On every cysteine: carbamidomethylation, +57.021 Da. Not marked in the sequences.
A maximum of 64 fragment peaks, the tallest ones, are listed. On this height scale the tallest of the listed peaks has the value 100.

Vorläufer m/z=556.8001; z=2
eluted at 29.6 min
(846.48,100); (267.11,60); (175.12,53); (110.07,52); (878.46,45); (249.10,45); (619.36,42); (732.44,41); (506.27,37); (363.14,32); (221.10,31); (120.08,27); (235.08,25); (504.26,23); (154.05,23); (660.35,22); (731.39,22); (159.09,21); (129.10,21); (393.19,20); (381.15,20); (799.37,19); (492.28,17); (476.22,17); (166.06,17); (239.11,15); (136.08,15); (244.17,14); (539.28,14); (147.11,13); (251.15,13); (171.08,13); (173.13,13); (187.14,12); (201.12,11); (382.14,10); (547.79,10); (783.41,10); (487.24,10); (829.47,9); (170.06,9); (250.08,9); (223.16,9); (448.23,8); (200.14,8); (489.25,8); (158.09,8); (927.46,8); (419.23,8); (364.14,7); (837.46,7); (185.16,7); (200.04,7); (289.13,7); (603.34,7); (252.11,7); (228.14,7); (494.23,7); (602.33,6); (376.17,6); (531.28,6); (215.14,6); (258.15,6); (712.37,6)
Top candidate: EHNLLLSMR, very strong, 99%
Mods: none; Elemental formula: C47H81N15O14S; Calculated monoisotopic mass: 1111.5808 Da; Precursor error: +4.3 ppm; Share of listed intensity explained: 56%; Cleavages seen: 7 of 8; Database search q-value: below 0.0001; From protein: Fatty acid synthase (FASN, Q71SP7); Measured neutral mass: 1111.586 Da; Residues the ladder does not order: S7-M8
Ion assignments: {"110.07": "imm H", "158.09": "y1-17", "173.13": "LS-28 internal", "175.12": "y1", "200.14": "NL-28 internal", "201.12": "LS internal", "228.14": "NL internal", "239.11": "a2", "249.10": "b2-18", "252.11": "HN internal", "267.11": "b2", "289.13": "y2-17", "363.14": "b3-18", "376.17": "y3-17", "381.15": "b3", "393.19": "y3", "476.22": "b4-18", "489.25": "y4-17", "492.28": "y8(2+)", "494.23": "b4", "506.27": "y4", "547.79": "prec-18(2+)", "602.33": "y5-17", "619.36": "y5", "732.44": "y6", "829.47": "y7-17", "846.48": "y7"}

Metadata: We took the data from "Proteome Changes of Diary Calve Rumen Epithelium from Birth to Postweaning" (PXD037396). The sample analysed here came from Bos taurus. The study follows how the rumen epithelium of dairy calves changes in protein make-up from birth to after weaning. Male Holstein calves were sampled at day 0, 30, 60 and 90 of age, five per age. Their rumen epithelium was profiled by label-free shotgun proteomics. Conditions of this sample: strain: Holstein; material: rumen epithelium. The peptides come from proteins digested with trypsin. Run on Q Exactive HF, fragmented with HCD.